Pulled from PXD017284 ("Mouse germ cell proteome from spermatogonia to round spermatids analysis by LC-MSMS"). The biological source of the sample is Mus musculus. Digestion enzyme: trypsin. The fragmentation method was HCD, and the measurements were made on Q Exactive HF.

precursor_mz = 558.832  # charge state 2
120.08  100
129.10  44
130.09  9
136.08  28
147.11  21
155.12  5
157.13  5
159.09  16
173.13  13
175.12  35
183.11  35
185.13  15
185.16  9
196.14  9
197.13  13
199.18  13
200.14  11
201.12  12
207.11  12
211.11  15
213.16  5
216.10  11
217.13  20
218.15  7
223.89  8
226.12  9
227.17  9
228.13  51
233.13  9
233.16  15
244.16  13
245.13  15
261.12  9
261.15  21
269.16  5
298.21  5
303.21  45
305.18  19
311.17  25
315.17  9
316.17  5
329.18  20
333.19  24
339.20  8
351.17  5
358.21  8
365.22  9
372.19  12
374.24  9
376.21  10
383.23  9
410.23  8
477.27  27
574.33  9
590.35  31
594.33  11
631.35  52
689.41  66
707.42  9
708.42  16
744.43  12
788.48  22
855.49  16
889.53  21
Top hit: LNTVVITASAK (confident)
PTMs: none
Calculated monoisotopic mass: 1115.6550 Da
Intensity explained: 38%
Cleavages seen: 9 of 10
From protein: Protein TASOR (Tasor, Q69ZR9)
Residues: 1040-1050
Protein's organism: Mus musculus
Residues whose order the peaks leave open: L1-N2
Peak identities: [(147.11, "y1 +K"), (218.15, "y2 +A"), (305.18, "y3 +S"), (376.21, "y4 +A"), (477.27, "y5 +T"), (590.35, "y6 +I"), (689.41, "y7 +V"), (788.48, "y8 +V"), (889.53, "y9 +T"), (228.13, "b2 +LN"), (329.18, "b3 +T"), (129.10, "y1-H2O"), (130.09, "y1-NH3"), (201.12, "y2-NH3"), (358.21, "y4-H2O"), (211.11, "b2-NH3"), (311.17, "b3-H2O"), (410.23, "b4-H2O"), (200.14, "a2"), (315.17, "int(NTV)")]